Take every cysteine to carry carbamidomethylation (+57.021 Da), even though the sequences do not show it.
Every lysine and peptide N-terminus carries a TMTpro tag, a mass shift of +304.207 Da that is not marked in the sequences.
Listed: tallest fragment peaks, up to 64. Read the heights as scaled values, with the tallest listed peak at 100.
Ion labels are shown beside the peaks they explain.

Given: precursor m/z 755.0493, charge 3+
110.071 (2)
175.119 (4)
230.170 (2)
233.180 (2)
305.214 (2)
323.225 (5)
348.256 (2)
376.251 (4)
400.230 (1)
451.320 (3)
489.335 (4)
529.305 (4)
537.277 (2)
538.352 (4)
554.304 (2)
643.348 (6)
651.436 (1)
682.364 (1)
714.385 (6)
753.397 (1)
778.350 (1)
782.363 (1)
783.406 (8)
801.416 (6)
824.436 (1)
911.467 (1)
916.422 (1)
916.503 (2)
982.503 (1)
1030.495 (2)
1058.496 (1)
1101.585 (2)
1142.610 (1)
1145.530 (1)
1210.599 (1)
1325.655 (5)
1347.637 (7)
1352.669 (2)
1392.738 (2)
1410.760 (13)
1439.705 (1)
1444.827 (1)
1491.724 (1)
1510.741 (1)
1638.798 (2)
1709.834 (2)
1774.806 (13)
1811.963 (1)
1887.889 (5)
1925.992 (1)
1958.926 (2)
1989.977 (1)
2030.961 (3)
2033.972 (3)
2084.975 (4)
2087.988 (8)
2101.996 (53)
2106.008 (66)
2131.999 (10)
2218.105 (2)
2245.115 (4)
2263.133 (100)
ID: no peptide assigned
Neutral mass: 2262.126 Da

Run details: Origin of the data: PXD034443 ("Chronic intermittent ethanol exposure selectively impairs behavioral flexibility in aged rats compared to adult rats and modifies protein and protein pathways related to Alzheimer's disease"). Organism of origin: Rattus norvegicus. The peptides come from proteins digested with trypsin. The data come from Q Exactive HF.